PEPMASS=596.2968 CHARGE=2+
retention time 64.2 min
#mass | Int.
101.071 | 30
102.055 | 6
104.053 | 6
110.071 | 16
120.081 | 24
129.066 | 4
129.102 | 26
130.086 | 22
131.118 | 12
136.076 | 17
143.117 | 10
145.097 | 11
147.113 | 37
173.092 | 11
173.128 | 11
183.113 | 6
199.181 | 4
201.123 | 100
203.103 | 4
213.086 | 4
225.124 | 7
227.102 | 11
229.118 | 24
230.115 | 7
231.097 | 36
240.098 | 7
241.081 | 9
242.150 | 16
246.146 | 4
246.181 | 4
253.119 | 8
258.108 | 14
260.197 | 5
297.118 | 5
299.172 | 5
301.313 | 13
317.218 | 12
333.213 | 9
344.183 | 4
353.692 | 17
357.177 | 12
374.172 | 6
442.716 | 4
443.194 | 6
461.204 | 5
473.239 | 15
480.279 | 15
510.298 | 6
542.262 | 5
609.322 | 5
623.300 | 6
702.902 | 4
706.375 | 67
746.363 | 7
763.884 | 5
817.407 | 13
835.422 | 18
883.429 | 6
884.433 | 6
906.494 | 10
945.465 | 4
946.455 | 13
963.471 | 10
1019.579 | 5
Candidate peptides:
1. DLQEPEFSVK (confidence 99%)
Modified residues: none | Calculated mass: 1190.5819 Da | Precursor mass error: -2.4 ppm | Share of listed intensity explained: 65% | Backbone bonds with an ion: 8 of 9 | Taxon: Mus musculus
Annotated peaks:
101.071  imm Q
102.055  imm E
120.081  imm F
129.102  y1-H2O
130.086  y1-NH3
147.113  y1
201.123  a2
227.102  internal EP
229.118  b2
230.115  internal QE-CO
240.098  internal QE-H2O
242.150  internal LQ
246.181  y2
258.108  internal QE
333.213  y3
353.692  y6++
357.177  b3
374.172  internal PEF
461.204  internal PEFS
473.239  y8-H2O++
480.279  y4
609.322  y5
706.375  y6
817.407  y7-H2O
835.422  y7
945.465  y8-H2O
946.455  y8-NH3
963.471  y8

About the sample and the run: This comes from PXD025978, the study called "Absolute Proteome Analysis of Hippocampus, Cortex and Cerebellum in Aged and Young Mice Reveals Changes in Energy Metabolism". The sample material stems from Mus musculus. Sample conditions: strain: C57BL/10J; extract: SDS lysate, MED FASP LysC and trypsin digest. The digestion used trypsin. For these measurements the instrument was Q Exactive HF and fragmentation was done by HCD.